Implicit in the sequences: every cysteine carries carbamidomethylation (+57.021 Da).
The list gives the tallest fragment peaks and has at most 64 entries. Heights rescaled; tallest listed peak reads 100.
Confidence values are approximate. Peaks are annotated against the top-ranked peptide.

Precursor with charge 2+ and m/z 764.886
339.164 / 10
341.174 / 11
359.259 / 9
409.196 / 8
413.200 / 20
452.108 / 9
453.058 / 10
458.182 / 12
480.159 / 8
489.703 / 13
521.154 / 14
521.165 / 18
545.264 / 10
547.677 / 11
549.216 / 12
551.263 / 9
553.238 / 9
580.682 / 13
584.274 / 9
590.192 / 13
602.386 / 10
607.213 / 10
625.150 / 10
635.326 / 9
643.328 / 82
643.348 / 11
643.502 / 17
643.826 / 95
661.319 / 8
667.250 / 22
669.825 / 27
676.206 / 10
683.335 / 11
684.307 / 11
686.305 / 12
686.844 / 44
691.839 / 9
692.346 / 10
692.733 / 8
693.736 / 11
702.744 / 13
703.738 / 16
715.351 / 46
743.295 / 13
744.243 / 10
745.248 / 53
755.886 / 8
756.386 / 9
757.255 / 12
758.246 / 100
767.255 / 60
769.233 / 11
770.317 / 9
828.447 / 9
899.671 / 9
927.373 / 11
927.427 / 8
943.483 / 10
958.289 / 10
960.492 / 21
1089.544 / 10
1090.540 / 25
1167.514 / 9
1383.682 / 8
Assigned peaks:
359.259	y3 +LVK
602.386	y5 +KD
960.492	y8 +DNE
1089.544	y9 +E
545.264	y9²⁺
643.328	y11²⁺ +PV
686.844	y12²⁺ +S
715.351	y13²⁺ +G
341.174	b4
684.307	b7 +VED
691.839	b13²⁺
828.447	y7-NH3
943.483	y8-NH3
683.335	b13-NH3²⁺
755.886	precursor-H2O²⁺
756.386	precursor-NH3²⁺
413.200	int. SPVE
458.182	int. VEDN
643.826	y11²⁺ M+1
692.346	b13²⁺ M+1
Best candidate: VGSPVEDNEKDLVK
Conf.: confident
Other contenders: -
Molecular formula: C65H109N17O25 | Monoisotopic mass: 1527.7781 Da | Matched intensity: 39% | Measured neutral mass: 1527.757 Da

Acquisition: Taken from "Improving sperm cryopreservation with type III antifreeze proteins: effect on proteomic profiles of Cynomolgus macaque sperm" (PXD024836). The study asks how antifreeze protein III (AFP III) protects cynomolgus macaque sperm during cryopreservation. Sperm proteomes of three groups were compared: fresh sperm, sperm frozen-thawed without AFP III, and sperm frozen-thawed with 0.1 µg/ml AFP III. Experimental condition: organism: Macaca fascicularis; material: sperm. Proteins were proteolysed with trypsin. Run on timsTOF Pro.